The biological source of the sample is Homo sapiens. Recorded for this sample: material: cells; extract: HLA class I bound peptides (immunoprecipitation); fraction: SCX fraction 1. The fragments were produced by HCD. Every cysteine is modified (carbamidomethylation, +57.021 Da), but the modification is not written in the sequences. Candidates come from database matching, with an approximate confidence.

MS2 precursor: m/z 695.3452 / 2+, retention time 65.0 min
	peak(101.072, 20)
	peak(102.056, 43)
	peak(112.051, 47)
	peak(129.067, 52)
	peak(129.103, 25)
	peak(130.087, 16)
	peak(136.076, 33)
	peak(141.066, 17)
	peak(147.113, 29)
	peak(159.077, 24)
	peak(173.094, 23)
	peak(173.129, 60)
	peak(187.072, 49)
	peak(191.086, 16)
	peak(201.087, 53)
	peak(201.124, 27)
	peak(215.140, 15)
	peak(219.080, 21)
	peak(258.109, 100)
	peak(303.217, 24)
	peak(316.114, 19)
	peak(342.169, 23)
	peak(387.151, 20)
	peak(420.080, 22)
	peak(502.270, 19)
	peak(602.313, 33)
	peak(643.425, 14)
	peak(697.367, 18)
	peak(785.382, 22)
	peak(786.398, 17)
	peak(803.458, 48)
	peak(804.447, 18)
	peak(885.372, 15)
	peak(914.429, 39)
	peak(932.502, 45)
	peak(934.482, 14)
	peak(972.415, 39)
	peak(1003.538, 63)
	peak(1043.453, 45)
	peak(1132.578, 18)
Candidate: ADAEAECNILRK
Confidence in the match: 99%
Runners-up: none in contention
Intensity explained: 53% | Backbone bonds with an ion: 8 of 11 | Protein match: SAGA-associated factor 29 (SGF29, Q96ES7) | Residues: 68-79 | Precursor neutral mass: 1388.676 Da | Stretches of unproven order: A1-D2, N8-L10
Assignments: 102.056 Imm-E; 129.103 y1-H2O; 130.087 y1-NH3; 147.113 y1; 159.077 a2; 173.094 int AE-CO; 187.072 b2; 201.087 int AE; 258.109 b3; 303.217 y2; 316.114 int DAE; 387.151 b4; 502.270 y8++; 602.313 y10++; 643.425 y5; 803.458 y6; 932.502 y7; 1003.538 y8; 1132.578 y9